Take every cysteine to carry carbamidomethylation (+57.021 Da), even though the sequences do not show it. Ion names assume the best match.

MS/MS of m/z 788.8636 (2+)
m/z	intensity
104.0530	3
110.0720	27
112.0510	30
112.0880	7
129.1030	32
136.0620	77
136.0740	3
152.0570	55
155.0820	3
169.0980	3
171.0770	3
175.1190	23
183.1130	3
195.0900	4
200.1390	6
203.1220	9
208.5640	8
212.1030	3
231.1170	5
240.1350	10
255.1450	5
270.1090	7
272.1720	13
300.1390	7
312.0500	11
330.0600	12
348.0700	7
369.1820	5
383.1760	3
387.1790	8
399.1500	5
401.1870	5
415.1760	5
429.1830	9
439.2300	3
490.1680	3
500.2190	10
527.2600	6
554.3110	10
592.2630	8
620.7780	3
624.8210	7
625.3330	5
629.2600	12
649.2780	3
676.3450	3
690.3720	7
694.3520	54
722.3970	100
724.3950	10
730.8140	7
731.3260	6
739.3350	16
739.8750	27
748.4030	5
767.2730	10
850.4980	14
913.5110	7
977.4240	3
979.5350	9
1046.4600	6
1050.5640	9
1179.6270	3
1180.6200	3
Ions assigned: 722.3970 (y7); 739.8750 (precursor-H3PO4²⁺); 175.1190 (y1); 850.4980 (y8); 272.1720 (y2); 629.2600 (b6-H3PO4); 500.2190 (b5-H3PO4); 554.3110 (y5); 240.1350 (int(APA)); 203.1220 (a2); 979.5350 (y9); 1050.5640 (y10); 429.1830 (b4-H3PO4); 112.0880 (imm. R-NH3); 624.8210 (y12-H3PO4²⁺); 300.1390 (b3-H3PO4); 231.1170 (b2); 369.1820 (y3-NH3); 625.3330 (y6); 255.1450 (y2-NH3); 1180.6200 (y11 iso1); 1179.6270 (y11); 104.0530 (imm. M)
Best match: MVS(ph)EAEKPAPANPR, probability 99%
Monoisotopic mass: 1575.7116 Da; Error: +0.6 ppm; Explained intensity: 39%; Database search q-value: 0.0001; Protein match: DNA topoisomerase 2 (NCU06338, V5IMJ3); Precursor neutral mass: 1575.713 Da; Order not fixed by the main ion series: M1-V2, P10-N12

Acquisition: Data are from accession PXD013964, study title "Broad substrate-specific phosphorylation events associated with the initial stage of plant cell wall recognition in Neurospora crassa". Source species: Neurospora crassa. Digestion protease: trypsin. Acquired on Q Exactive.